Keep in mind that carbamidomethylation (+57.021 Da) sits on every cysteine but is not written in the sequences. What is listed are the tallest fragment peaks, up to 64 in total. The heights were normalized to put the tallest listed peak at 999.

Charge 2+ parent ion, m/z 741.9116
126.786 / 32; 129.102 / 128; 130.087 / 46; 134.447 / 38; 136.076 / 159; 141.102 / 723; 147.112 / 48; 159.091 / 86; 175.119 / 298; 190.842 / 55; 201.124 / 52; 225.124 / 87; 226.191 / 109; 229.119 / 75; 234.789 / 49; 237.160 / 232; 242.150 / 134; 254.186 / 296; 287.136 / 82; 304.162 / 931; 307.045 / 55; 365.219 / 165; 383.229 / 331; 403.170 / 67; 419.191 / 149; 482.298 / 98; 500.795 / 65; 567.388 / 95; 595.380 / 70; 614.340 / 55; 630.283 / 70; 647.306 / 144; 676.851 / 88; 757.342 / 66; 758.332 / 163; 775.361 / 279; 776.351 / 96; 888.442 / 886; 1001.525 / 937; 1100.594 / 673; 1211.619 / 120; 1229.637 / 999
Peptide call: (+26.02)-LKDVLLQVEDER, probable, 90%
PTMs: an acetaldehyde adduct on the N-terminus
Calculated monoisotopic mass: 1481.8090 Da
Mass error: -0.2 ppm
Intensity explained: 60%
Protein: Myosin-9 (Myh9, Q8VDD5)
Residues: 1844-1855
Species: Mus musculus
Precursor neutral mass: 1481.809 Da
Order taken from the database: L1-D3, V8-E9
Identified fragments: 175.119 [y1] | 201.124 [int. VE-CO] | 229.119 [int. VE] | 242.150 [int. LQ] | 287.136 [y2-NH3] | 304.162 [y2] | 365.219 [b3-H2O] | 383.229 [b3] | 419.191 [y3] | 482.298 [b4] | 567.388 [a5] | 595.380 [b5] | 647.306 [y5] | 757.342 [y6-H2O] | 758.332 [y6-NH3] | 775.361 [y6] | 888.442 [y7] | 1001.525 [y8] | 1100.594 [y9]

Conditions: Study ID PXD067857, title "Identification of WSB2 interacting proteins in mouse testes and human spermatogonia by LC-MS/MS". The study covers Homo sapiens and Mus musculus. Sample details: material: testis lysate; treatment: control IgG pull-down. Digestion protease: trypsin. MS used: Orbitrap Fusion Lumos. Charge deconvolution was applied to those fragments whose charge was readable.